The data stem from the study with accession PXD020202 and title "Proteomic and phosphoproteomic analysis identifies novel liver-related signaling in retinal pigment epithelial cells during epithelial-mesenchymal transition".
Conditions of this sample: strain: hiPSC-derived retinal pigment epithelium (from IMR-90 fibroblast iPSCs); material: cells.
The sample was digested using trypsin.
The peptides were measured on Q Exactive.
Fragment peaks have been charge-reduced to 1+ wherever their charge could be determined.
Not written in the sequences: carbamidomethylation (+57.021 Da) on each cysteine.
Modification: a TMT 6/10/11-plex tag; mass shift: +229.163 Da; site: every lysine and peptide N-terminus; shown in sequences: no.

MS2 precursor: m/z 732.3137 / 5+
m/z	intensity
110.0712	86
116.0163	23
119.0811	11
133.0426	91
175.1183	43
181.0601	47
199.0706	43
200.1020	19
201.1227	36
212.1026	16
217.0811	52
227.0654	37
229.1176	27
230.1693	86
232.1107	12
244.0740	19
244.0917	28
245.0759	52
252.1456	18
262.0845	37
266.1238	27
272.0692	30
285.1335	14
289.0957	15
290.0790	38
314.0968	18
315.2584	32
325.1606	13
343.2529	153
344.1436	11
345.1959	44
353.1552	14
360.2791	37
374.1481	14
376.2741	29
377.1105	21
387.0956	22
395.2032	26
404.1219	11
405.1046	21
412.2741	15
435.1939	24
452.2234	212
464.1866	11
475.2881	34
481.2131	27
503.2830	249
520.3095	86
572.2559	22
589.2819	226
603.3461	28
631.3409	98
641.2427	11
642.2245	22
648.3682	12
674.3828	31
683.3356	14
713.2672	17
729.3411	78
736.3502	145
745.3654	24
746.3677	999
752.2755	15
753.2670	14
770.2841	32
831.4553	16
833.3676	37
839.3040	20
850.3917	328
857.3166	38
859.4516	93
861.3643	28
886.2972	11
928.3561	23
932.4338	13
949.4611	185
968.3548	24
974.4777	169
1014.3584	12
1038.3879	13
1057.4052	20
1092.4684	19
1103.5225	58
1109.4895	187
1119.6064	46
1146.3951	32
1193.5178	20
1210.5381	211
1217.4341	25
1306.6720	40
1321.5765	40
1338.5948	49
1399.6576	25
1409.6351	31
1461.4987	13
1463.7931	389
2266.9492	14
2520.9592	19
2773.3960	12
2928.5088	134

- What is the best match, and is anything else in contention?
  LCQDIDECESGAHQCSEAQTCVNFHGGYR [99%]

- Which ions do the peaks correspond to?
  - b4, 746.3677
- y7, 850.3917
- b2, 503.2830
- y5, 589.2819
- y4, 452.2234
- y10, 1210.5381
- y9, 1109.4895
- y8, 949.4611
- b6, 974.4777
- b1, 343.2529
- y6, 736.3502
- b3, 631.3409
- b5, 859.4516
- imm. C(cam), 133.0426
- cleaved tag, 230.1693
- imm. H, 110.0712
- b4-NH3, 729.3411
- b7, 1103.5225
- int. DE, 245.0759
- int. ES, 217.0811
- y11, 1338.5948
- int. ES-H2O, 199.0706
- y1, 175.1183
- y11-NH3, 1321.5765
- int. EC, 290.0790
- int. DE-H2O, 227.0654
- int. TC, 262.0845
- y7-NH3, 833.3676
- int. DI-CO, 201.1227
- a2, 475.2881
- a1, 315.2584
- y12, 1409.6351
- int. EC-H2O, 272.0692
- a3, 603.3461
- int. QD, 244.0917
- int. DI, 229.1176
- int. HQ, 266.1238
- y3, 395.2032
- y4-NH3, 435.1939
- y5-NH3, 572.2559
- int. DEC-H2O, 387.0956
- int. CES, 377.1105
- int. DEC, 405.1046
- y10-NH3, 1193.5178
- int. AQ, 200.1020
- y9-NH3, 1092.4684
- int. TC-H2O, 244.0740
- a5, 831.4553
- int. CQ, 289.0957
- int. FH, 285.1335
- int. SGAH, 353.1552
- int. CVN, 374.1481
- y8-NH3, 932.4338
- int. CQD, 404.1219
- int. DID, 344.1436

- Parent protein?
  EGF-containing fibulin-like extracellular matrix protein 2 (EFEMP2, O95967), residues 280 to 308.